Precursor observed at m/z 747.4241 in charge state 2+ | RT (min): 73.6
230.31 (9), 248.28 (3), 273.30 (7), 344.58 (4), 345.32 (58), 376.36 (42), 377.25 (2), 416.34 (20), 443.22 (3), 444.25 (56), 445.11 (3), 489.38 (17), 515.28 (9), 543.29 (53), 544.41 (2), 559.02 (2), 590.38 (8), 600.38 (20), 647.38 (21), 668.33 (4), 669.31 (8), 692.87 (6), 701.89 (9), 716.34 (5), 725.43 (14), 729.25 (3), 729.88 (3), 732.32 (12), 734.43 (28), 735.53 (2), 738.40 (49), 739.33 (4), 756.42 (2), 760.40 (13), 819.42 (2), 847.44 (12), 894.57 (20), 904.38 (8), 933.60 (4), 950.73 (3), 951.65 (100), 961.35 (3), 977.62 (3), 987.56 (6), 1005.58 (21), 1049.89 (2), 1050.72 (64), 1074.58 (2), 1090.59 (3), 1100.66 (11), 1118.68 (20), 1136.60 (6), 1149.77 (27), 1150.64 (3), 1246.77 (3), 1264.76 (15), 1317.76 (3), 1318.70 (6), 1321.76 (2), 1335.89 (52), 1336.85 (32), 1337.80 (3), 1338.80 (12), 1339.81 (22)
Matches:
1. (+229.16)-DVVGC(+57.02)SGTIK(+229.16) | confident
PTMs: a TMT 6/10/11-plex tag on the N-terminus, carbamidomethylation on C5 and a TMT 6/10/11-plex tag on K10 | Precursor error: +0.8 ppm | Explained intensity: 73% | Backbone bonds with an ion: 9 of 9 | Source protein: Nodal modulator 3 (PAPYR_3891, A0ABQ8UQM5) | Location: 27-36 | Protein's organism: Paratrimastix pyriformis | Cleavage: one end was not made by the enzyme | Order not fixed by the main ion series: none
Fragment ions:
345.32: b1
376.36: y1
377.25: y1 isotope
416.34: a2
444.25: b2
445.11: b2 isotope
489.38: y2
515.28: a3
543.29: b3
544.41: b3 isotope
590.38: y3
600.38: b4
647.38: y4
734.43: y5
735.53: y5 isotope
738.40: prec-H2O^2
760.40: b5
819.42: a6
847.44: b6
894.57: y6
904.38: b7
933.60: y7-H2O
951.65: y7
977.62: a8
987.56: b8-H2O
1005.58: b8
1050.72: y8
1090.59: a9
1100.66: b9-H2O
1118.68: b9
1149.77: y9
1150.64: y9 isotope

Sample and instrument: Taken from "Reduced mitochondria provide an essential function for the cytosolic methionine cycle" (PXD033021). In terms of species, the sample is from Paratrimastix pyriformis. Recorded for this sample: material: cells; tmt channels: differential centrifugation subcellular fractions (LOPIT). Protein digestion was performed with trypsin. Instrument: Orbitrap Fusion (fragmentation by CID). MS2 resolution: low (0.5 m/z tolerance).